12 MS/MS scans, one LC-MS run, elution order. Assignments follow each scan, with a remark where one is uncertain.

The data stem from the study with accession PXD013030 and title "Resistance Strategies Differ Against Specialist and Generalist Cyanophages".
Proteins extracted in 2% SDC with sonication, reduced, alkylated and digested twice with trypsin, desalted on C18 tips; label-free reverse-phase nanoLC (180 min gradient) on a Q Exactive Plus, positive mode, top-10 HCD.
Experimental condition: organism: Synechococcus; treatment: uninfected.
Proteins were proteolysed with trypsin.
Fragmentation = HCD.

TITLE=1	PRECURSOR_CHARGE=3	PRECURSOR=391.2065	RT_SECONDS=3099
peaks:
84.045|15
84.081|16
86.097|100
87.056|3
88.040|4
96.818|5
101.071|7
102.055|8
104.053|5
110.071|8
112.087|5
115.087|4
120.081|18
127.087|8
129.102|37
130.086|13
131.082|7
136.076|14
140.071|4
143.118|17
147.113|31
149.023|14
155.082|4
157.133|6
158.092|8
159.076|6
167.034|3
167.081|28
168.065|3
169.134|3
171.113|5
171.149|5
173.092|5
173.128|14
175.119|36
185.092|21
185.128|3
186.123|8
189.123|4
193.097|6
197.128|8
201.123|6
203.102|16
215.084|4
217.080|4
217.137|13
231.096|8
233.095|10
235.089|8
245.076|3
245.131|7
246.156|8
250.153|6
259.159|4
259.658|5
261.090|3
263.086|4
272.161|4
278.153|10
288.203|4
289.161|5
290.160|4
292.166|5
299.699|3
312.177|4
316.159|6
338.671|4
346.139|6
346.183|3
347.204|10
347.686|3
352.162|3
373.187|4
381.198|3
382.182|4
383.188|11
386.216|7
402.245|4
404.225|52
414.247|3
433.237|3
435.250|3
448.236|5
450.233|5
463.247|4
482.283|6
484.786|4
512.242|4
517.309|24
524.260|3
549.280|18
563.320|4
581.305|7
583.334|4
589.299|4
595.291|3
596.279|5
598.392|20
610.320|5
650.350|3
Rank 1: none found

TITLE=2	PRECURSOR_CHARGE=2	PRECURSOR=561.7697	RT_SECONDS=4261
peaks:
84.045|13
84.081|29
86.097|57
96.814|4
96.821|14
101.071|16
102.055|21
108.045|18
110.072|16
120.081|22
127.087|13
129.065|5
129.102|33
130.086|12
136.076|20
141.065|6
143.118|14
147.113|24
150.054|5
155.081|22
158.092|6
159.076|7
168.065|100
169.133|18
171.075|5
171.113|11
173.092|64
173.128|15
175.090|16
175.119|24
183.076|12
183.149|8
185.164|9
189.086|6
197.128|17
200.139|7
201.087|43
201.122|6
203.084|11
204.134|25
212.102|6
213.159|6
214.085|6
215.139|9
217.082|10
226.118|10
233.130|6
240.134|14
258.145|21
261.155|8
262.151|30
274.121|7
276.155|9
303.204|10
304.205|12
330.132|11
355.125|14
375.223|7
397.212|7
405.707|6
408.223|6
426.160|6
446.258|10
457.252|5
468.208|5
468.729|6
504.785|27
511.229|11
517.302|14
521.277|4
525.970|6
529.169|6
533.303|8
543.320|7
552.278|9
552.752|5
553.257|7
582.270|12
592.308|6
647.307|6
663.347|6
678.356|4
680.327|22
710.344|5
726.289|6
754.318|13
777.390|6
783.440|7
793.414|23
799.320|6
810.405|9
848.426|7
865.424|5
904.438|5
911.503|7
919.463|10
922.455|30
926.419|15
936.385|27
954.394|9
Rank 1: AEELM[Dioxidation]AAVEK
Probability correct: 90%
Other candidates: none in contention
Calculated monoisotopic mass: 1121.5274 Da
Error: -2.3 ppm
Intensity explained: 35%
Assignments:
immonium E-18 84.045
immonium K-17 84.081
immonium L/I 86.097
immonium E 102.055
y1-18 129.102
y1-17 130.086
y1 147.113
a2 173.092
b2-18 183.076
b2 201.087
y2-18 258.145
y2 276.155
b3 330.132
y3 375.223
y7^2 397.212
y4 446.258
y5 517.302
prec-17^2 553.257
y6 680.327
y7 793.414
y8-18 904.438
y8 922.455

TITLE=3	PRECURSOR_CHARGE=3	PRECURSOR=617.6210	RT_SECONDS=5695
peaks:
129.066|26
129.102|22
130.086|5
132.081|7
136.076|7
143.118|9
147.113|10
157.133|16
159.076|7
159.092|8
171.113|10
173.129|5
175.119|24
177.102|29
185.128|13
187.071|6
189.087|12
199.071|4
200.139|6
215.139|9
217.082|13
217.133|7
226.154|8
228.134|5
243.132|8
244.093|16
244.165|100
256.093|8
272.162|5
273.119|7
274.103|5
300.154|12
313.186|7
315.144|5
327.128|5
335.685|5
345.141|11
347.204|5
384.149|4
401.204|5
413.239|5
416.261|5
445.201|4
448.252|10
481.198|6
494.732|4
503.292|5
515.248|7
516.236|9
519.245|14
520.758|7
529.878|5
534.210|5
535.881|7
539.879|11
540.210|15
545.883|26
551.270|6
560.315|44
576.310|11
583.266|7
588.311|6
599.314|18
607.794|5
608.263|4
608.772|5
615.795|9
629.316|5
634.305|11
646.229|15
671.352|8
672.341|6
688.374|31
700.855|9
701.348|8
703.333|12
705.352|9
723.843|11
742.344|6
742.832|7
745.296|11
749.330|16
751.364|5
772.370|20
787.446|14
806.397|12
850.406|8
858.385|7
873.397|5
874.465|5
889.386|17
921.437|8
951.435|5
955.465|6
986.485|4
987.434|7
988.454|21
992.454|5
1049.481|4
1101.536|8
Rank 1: LAWQGDGQGETEQTATR picked at isotope +3
Probability correct: 35%
Other candidates: LAWQ[Deamidated]GDGQGETEQTATR picked at isotope +2, probability 30%; LAWQGDGQ[Deamidated]GETEQTATR picked at isotope +2, probability 25%
Deamidation and a 13C precursor both add about 1 Da.
Assignments (top candidate):
a2 157.133
immonium W 159.092
y1 175.119
b2 185.128
y3 347.204
y4 448.252
y5 576.310
y6 705.352
y7 806.397
y9 992.454

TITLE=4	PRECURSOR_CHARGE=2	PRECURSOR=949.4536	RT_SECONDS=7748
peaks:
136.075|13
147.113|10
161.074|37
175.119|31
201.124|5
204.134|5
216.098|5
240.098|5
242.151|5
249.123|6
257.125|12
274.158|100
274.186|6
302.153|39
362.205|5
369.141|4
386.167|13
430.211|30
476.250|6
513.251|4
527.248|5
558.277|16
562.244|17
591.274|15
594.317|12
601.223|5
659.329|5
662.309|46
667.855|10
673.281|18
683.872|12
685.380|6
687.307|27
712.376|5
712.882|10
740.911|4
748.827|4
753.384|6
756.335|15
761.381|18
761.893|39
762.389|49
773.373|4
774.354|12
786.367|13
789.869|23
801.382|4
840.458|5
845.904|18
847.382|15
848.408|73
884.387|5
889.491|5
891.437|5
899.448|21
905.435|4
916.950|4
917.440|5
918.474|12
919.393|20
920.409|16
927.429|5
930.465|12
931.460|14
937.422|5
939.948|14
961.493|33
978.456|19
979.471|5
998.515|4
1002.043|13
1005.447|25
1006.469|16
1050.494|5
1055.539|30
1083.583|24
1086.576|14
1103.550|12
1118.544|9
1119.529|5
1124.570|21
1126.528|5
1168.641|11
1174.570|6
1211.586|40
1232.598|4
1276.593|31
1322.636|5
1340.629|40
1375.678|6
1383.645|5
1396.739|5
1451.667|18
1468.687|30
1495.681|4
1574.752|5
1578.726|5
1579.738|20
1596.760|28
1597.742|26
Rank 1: [Carbamidomethyl]-MIQQESYLSVADNSGAK
Probability correct: 55%
Other candidates: M[Carbamidomethyl]IQQESYLSVADNSGAK, probability 10%
The site of the modification is ambiguous.
Assignments (top candidate):
immonium Y 136.075
y1 147.113
a1 161.074
y2-17 201.124
int. SGA 216.098
int. IQ 242.151
int. QQ 257.125
a2 274.158
b2 302.153
y4 362.205
int. QQE 386.167
b3 430.211
y5 476.250
b4 558.277
y6 591.274
y7 662.309
b5 687.307
b6-18 756.335
y8 761.381
b6 774.354
y15-18^2 789.869
y9 848.408
b7-18 919.393
b7 937.422
y10 961.493
b8 1050.494
b9-18 1119.529
y11 1124.570
y12 1211.586
y13-18 1322.636
y13 1340.629
y14-17 1451.667
y14 1468.687
y15-18 1578.726
y15-17 1579.738
y15 1596.760

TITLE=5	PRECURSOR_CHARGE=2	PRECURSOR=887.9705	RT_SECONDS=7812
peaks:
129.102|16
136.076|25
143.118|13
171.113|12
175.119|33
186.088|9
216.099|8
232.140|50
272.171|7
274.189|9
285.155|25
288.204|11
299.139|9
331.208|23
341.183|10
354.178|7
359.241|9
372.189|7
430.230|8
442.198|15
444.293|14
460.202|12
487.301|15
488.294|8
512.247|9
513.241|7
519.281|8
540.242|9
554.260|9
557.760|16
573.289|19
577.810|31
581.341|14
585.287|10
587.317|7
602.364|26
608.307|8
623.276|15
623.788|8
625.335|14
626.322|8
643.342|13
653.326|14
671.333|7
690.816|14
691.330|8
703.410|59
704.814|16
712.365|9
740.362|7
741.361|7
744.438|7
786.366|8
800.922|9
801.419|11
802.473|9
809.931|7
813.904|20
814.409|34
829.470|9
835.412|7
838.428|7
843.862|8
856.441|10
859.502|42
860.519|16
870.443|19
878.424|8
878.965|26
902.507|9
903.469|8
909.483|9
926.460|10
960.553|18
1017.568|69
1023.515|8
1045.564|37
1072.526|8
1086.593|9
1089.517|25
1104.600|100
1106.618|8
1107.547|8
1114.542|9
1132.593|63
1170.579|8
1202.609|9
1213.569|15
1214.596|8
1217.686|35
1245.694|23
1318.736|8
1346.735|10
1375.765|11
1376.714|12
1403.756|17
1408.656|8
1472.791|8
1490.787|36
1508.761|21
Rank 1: VGQSGT[Formyl]LSGTGVTGTLVGR
Probability correct: 80%
Other candidates: none in contention
Assignments:
a2 129.102
y1 175.119
int. GQ 186.088
int. QS 216.099
y2 232.140
b3 285.155
y3 331.208
b4-18 354.178
b4 372.189
y4 444.293
b6-18 540.242
y6 602.364
a7 643.342
b7-18 653.326
b7 671.333
y7 703.410
b8-18 740.362
y17-18^2 800.922
y17-17^2 801.419
y8 802.473
y17^2 809.931
y18^2 838.428
y9 859.502
prec-18^2 878.965
y10 960.553
y11 1017.568
b12 1072.526
y12-18 1086.593
y12 1104.600
b14-17 1213.569
y13 1217.686
y14 1346.735
y15 1403.756
y16-18 1472.791
y16 1490.787

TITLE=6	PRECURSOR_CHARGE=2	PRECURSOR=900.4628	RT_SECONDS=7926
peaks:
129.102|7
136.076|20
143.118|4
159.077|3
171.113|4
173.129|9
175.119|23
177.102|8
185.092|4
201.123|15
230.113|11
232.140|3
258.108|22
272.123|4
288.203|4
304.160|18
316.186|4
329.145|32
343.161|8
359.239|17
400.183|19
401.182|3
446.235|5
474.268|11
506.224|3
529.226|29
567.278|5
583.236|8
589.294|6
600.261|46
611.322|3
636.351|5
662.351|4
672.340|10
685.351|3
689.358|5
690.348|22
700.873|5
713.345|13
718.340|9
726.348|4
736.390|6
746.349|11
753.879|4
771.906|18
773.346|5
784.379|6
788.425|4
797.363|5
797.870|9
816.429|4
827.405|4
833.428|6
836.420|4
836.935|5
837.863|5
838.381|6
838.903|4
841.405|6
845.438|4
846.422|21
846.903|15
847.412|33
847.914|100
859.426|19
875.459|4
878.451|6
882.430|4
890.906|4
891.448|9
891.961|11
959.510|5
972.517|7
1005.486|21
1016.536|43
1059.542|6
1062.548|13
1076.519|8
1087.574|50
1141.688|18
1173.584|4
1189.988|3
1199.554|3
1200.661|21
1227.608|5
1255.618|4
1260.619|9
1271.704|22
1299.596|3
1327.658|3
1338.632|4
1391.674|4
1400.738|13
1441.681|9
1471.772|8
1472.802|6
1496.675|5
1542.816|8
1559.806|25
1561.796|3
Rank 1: [Carbamidomethyl]-AEAAEAIAGLKEDDAIR
Probability correct: 70%
Other candidates: none in contention
Assignments:
int. GL-28 143.118
int. GL 171.113
y1 175.119
a2 230.113
b2 258.108
int. EAA 272.123
y2 288.203
b3 329.145
int. AAEA 343.161
y3 359.239
b4 400.183
y4 474.268
b5 529.226
y5 589.294
b6 600.261
y12^2 636.351
a7 685.351
y13^2 700.873
b7 713.345
y6 718.340
y14^2 736.390
y15^2 771.906
b8 784.379
b9 841.405
y7 846.422
prec-18^2 891.448
y8 959.510
y9 1016.536
y10 1087.574
y11 1200.661
y12 1271.704
y13 1400.738
b14 1441.681
y14 1471.772
y15 1542.816

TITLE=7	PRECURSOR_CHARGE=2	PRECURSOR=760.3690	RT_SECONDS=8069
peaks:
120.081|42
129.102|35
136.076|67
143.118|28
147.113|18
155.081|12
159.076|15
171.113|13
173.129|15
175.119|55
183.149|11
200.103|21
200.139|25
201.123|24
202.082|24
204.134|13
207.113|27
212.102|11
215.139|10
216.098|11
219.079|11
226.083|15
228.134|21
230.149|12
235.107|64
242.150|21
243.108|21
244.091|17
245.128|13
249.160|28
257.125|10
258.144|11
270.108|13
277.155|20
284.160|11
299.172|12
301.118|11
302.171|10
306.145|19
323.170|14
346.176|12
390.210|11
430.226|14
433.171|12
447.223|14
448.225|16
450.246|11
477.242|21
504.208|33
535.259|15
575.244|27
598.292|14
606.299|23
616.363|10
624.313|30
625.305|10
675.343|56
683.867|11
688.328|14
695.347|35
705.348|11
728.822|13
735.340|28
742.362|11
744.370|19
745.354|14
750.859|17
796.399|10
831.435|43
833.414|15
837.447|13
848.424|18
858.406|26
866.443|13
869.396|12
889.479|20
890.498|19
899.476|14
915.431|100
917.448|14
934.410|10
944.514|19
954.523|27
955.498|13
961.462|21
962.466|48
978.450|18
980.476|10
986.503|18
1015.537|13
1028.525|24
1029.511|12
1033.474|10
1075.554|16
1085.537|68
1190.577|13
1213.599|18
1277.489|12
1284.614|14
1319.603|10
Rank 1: YAAQGLGYAFSSQR picked at isotope +1
Probability correct: 99%
Other candidates: none in contention
Calculated monoisotopic mass: 1517.7263 Da
Intensity explained: 34%
Assignments:
immonium F 120.081
immonium Y 136.076
y1 175.119
a2 207.113
int. GLG 228.134
b2 235.107
int. AQG 257.125
int. QGL 299.172
b3 306.145
y3 390.210
y4 477.242
y11-18^2 598.292
y5-18 606.299
y5 624.313
y6 695.347
prec-18^2 750.859
y7 858.406
y8 915.431
y9 1028.525
y10 1085.537
y11 1213.599

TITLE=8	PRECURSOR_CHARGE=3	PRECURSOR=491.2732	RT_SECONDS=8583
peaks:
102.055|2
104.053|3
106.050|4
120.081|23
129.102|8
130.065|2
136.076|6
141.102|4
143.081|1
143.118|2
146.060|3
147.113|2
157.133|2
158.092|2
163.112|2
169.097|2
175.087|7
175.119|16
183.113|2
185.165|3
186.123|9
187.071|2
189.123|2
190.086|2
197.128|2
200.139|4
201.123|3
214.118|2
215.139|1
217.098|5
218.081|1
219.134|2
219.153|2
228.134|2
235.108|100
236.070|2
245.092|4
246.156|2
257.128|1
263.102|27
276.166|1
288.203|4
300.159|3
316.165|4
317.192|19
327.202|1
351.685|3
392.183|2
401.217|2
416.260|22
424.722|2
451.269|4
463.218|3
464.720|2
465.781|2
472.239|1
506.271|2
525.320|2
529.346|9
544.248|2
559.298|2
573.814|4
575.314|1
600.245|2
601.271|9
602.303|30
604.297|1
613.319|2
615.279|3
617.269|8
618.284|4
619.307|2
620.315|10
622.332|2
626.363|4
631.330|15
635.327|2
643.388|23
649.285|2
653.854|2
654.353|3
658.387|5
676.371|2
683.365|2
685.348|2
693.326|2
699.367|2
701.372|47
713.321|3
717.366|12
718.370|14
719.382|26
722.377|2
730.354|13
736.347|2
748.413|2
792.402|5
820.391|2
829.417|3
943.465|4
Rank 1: [Carbamidomethyl]-MNKADLVNLVAAR
Probability correct: 60%
Other candidates: MNK[Carbamidomethyl]ADLVNLVAAR, probability 5%
The site of the modification is ambiguous.
Assignments (top candidate):
immonium M 104.053
y1-17 158.092
y1 175.119
y2 246.156
y3 317.192
int. LVN 327.202
y4 416.260
b8^2 472.239
y5 529.346
b5-17 600.245
b5 617.269
y6-17 626.363
y6 643.388
b6-17 713.321
b6 730.354
b7 829.417
b8 943.465

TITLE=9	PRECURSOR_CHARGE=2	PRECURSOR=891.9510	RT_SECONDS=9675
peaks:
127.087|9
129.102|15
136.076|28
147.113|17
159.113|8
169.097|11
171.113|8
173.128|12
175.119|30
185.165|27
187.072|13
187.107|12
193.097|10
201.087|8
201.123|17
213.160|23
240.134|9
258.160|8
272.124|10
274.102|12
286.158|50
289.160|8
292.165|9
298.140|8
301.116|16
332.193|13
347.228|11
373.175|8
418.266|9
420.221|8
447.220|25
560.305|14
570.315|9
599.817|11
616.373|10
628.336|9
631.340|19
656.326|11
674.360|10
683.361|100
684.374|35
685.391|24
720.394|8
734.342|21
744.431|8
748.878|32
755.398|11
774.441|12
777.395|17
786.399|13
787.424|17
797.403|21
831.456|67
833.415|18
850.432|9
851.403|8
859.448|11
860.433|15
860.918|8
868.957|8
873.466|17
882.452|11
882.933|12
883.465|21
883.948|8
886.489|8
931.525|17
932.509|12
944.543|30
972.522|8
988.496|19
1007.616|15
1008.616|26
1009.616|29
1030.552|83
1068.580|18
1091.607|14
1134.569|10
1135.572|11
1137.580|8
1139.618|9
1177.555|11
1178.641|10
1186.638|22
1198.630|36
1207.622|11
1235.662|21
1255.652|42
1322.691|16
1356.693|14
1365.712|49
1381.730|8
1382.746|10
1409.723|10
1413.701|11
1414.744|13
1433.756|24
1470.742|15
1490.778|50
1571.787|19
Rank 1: VWMPEAHSVTLLEGGR picked at isotope +1
Probability correct: 80%
Other candidates: none in contention
Assignments:
y1 175.119
a2 258.160
b2 286.158
y3 289.160
int. PEA 298.140
y11^2 570.315
y13-18^2 674.360
y13^2 683.361
y14^2 748.878
y15-17^2 833.415
b7 851.403
prec-18^2 882.452
prec-17^2 882.933
y9 931.525
y10 1068.580
y11 1139.618
y13 1365.712

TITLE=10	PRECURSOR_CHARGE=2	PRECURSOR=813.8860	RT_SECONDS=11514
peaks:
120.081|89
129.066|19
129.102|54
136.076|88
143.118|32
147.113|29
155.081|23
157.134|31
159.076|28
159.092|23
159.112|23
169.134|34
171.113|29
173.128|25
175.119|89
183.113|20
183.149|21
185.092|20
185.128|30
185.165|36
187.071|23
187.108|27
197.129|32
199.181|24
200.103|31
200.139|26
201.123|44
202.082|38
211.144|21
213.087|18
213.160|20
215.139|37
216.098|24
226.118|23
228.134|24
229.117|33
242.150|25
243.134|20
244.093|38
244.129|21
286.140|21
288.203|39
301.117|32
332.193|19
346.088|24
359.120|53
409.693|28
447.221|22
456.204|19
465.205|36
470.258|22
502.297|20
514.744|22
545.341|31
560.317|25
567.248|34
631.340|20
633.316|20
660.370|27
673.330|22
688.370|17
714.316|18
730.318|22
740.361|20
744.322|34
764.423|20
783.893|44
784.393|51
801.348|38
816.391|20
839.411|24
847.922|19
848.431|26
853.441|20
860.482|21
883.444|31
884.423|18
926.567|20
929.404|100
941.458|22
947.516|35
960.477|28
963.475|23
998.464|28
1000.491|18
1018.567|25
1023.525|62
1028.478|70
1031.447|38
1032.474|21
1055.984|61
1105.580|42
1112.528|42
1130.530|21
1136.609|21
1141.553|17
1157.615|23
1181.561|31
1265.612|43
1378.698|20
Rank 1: DQDMIC[Carbamidomethyl]VYVAVGQK picked at isotope +1
Probability correct: 90%
Other candidates: none in contention
Calculated monoisotopic mass: 1624.7589 Da
Intensity explained: 14%
Assignments:
y1-18 129.102
immonium Y 136.076
y1 147.113
a2 216.098
b2 244.093
y3 332.193
b3 359.120
y5 502.297
y7 764.423
y9 1023.525
y10 1136.609

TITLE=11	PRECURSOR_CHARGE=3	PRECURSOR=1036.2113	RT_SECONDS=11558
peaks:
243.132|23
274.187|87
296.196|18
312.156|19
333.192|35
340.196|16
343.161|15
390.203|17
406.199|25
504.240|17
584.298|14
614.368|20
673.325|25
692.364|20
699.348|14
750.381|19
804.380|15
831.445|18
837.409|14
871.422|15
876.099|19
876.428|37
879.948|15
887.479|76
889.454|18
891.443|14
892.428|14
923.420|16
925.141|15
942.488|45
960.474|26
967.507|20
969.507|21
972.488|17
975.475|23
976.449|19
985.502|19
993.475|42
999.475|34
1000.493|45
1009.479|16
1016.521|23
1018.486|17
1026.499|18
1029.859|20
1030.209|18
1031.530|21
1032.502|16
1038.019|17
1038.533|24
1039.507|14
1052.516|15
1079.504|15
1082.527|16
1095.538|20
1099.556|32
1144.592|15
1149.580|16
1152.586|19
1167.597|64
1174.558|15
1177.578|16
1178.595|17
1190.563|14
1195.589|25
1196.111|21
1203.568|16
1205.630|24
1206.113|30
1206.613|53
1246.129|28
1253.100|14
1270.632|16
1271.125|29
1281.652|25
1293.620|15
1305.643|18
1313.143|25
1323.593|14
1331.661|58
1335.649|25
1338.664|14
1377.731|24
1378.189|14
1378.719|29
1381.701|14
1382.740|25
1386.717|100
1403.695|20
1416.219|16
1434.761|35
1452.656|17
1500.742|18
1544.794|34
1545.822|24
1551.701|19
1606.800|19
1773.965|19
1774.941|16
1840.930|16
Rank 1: FGKPLATSLDWDPNKGPLPQPLIDDDVR picked at isotope +2
Probability correct: 90%
Other candidates: none in contention
Calculated monoisotopic mass: 3103.5978 Da
Intensity explained: 36%
Assignments:
y2 274.187
b3 333.192
int. PNK 340.196
y4 504.240
y10^2 584.298
b6 614.368
y16^2 887.479
y8 942.488
y26^3 967.507
b18^2 969.507
prec-17^3 1029.859
y18^2 1038.019
y19^2 1095.538
y10-18 1149.580
y10 1167.597
y21^2 1195.589
y22^2 1246.129
y23^2 1281.652
b12 1331.661
y12 1377.731
y25-17^2 1378.189
y25^2 1386.717
b26^2 1416.219
y13 1434.761
y14-17 1545.822
y16 1773.965

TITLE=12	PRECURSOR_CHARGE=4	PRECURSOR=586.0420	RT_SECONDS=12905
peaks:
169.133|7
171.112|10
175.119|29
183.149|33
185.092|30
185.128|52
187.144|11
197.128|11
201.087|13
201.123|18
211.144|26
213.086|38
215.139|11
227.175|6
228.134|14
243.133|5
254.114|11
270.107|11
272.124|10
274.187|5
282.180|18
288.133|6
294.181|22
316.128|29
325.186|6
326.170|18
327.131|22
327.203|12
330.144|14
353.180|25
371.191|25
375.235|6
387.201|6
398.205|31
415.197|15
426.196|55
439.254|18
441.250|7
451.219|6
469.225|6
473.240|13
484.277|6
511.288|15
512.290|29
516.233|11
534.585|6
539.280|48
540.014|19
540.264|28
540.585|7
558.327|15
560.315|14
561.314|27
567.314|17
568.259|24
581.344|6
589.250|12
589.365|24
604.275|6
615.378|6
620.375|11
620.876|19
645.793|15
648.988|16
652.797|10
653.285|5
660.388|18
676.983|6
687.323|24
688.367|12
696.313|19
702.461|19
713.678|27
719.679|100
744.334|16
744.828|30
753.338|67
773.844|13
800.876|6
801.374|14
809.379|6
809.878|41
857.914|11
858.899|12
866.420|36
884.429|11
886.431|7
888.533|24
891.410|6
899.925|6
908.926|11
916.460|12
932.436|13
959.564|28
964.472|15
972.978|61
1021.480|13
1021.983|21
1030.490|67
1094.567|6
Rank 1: ALPDGGVIINTLNGDQNVAFFK with a calcium ion in place of two protons (+37.947 Da) (unlocalised)
Probability correct: 90%
Other candidates: none in contention
Assignments:
b2 185.128
int. PDG 270.107
b3 282.180
y2 294.181
int. LPD 326.170
int. PDGG 327.131
int. GGVI 327.203
int. PDGGV 426.196
y3 441.250
y4 512.290
int. PDGGVI 539.280
y20^4 540.014
y20^4 M+1 540.264
y10^2 589.250
y11^2 645.793
y12^2 696.313
y13-18^2 744.334
y13-17^2 744.828
y13^2 753.338
y14-18^2 800.876
y14-17^2 801.374
y14^2 809.878
y15-17^2 857.914
y15^2 866.420
y18-17^2 964.472
y18^2 972.978
y19-18^2 1021.480
y19-17^2 1021.983
y19^2 1030.490